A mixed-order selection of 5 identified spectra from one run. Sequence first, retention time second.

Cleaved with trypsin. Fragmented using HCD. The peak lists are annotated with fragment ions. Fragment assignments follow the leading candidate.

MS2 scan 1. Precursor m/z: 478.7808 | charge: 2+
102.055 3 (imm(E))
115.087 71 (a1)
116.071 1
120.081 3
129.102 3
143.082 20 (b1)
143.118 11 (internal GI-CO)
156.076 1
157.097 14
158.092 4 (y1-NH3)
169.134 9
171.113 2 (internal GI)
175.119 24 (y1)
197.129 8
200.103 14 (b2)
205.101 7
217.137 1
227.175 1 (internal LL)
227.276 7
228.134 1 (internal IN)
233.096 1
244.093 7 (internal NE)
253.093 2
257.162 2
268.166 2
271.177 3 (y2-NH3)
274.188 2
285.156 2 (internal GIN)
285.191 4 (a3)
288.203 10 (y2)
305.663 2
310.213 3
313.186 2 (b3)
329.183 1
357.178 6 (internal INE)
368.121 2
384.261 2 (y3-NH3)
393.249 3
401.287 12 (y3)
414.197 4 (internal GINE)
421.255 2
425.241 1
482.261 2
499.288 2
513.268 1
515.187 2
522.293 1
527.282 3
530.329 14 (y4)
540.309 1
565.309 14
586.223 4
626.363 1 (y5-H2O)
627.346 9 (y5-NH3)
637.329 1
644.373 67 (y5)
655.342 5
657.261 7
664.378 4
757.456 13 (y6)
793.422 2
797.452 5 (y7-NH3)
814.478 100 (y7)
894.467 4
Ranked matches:
1) (+43.01)-VGINELLR (85%)
2) none of these (15%)
Recorded at 59.8 min

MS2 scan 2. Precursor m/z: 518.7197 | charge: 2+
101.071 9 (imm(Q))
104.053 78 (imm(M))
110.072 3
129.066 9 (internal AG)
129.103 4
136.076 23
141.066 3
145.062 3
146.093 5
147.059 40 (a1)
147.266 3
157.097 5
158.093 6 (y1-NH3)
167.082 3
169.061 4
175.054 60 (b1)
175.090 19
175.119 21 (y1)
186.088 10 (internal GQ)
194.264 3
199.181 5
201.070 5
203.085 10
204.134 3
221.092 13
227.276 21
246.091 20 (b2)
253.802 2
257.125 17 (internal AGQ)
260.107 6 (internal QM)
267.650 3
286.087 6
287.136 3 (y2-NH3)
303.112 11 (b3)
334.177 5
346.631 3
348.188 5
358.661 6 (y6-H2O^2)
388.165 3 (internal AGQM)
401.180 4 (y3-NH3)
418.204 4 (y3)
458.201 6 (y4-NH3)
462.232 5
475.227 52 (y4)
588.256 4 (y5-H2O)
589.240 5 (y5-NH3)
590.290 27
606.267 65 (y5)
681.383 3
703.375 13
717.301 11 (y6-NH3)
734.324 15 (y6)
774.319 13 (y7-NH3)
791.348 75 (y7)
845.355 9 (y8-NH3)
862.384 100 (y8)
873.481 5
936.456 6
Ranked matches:
1) (+43.01)-MAGQMGNER (90%)
Recorded at 17.0 min

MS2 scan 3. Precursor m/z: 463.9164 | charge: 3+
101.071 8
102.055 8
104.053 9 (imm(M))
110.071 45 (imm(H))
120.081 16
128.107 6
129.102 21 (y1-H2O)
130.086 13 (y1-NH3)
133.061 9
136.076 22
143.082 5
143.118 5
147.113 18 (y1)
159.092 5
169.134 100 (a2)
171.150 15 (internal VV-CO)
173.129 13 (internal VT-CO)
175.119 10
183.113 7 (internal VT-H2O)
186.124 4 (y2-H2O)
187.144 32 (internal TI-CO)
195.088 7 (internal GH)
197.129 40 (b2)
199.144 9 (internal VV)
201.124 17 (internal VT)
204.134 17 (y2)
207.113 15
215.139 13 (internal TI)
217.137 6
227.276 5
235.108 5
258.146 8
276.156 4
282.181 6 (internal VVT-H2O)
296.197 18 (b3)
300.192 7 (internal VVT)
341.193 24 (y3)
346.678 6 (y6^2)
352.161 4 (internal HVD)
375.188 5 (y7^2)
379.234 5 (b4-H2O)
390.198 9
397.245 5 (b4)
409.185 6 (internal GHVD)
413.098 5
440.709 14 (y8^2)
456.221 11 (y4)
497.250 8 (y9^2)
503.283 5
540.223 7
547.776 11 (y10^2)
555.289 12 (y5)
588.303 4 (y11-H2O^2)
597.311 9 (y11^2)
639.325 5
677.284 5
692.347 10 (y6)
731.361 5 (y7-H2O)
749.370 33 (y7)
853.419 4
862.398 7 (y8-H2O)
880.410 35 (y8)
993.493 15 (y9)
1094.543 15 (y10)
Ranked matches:
1) PVVTIMGHVDHGK (99%)
Recorded at 40.4 min

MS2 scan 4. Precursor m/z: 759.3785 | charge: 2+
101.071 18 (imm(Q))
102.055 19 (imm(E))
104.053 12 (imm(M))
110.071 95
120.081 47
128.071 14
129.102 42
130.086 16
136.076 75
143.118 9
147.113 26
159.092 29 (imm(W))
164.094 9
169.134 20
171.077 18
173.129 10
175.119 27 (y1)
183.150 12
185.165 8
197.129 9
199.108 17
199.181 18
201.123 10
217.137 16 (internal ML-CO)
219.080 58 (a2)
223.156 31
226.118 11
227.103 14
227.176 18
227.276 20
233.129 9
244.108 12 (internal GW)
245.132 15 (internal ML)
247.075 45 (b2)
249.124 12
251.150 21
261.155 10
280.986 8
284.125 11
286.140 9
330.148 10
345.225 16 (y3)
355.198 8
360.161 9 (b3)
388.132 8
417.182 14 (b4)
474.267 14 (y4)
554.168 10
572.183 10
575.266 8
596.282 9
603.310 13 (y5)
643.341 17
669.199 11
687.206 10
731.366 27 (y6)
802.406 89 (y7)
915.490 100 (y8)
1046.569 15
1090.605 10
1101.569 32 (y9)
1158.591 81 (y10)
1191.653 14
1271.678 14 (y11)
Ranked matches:
1) DMLGWLAQEEGIR (99%)
Recorded at 73.4 min

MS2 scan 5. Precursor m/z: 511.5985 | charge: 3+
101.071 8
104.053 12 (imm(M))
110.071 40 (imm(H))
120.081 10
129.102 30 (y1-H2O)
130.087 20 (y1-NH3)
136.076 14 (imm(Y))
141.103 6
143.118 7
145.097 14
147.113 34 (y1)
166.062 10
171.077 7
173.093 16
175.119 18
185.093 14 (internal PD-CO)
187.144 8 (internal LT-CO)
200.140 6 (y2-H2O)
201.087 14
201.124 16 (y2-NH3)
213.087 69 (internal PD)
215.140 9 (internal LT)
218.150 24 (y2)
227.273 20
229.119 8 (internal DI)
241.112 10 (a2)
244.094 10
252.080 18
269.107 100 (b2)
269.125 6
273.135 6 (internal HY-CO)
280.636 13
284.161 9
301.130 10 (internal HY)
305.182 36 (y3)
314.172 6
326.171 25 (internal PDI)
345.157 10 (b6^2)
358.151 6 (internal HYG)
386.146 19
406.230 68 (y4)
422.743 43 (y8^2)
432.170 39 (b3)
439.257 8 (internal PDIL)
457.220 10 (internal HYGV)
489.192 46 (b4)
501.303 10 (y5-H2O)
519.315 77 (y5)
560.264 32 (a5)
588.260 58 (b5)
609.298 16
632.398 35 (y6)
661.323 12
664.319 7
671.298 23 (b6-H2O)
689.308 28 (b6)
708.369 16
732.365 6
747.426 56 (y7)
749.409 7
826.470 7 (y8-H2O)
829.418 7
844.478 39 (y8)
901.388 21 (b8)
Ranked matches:
1) MHYGVTPDILTSAK (99%)
Recorded at 35.4 min